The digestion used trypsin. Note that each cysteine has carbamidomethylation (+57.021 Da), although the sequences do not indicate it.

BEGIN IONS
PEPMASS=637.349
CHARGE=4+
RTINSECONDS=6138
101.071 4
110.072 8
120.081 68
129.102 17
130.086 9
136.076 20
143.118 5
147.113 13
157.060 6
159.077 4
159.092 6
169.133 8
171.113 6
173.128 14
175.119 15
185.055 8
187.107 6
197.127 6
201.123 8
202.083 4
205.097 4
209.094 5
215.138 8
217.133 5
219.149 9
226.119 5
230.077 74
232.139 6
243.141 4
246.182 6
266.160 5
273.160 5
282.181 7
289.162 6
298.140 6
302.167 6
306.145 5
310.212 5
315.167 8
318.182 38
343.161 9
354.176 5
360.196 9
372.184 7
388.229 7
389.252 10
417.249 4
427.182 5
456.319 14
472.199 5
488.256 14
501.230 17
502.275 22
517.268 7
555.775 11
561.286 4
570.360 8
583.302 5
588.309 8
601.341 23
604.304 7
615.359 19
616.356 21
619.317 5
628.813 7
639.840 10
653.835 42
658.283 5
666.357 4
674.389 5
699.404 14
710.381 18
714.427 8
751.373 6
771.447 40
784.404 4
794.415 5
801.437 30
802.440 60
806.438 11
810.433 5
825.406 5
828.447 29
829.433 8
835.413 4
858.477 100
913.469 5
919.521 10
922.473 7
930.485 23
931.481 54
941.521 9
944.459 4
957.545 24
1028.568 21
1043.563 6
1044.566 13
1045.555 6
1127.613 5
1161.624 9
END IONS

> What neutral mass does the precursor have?
It is 2545.367 Da, since (m/z − 1.00728) × 4 gives that value.

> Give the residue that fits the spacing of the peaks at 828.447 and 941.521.
The interval measures 113.074 and matches leucine or isoleucine (L/I), residue mass 113.084.

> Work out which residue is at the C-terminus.
K (lysine).

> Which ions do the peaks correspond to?
129.102 y1-H2O+
130.086 y1-NH3+
147.113 y1+
226.119 b2-NH3+
243.141 b2+
246.182 y2+
354.176 b3-H2O+
372.184 b3+
456.319 y4+
501.230 b4+
555.775 b10++
570.360 y5+
604.304 b11++
653.835 b12++
699.404 y6+
710.381 b13++
794.415 b15-H2O++
810.433 y7-H2O+
828.447 y7+
941.521 y8+
1028.568 y9+

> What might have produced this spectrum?
NKEEPPSKAEPVIVSLEENPLVK (very strong)
Likely also present: LGFVSGLIQQGR, charge 2, m/z 637.86; its peaks: b2+ 171.113, y1+ 175.119, y2+ 232.139, b3+ 318.182, y3+ 360.196, b4+ 417.249, y4+ 488.256, y5+ 601.341, b7+ 674.389, y6+ 714.427, y7+ 771.447, y8+ 858.477, y9+ 957.545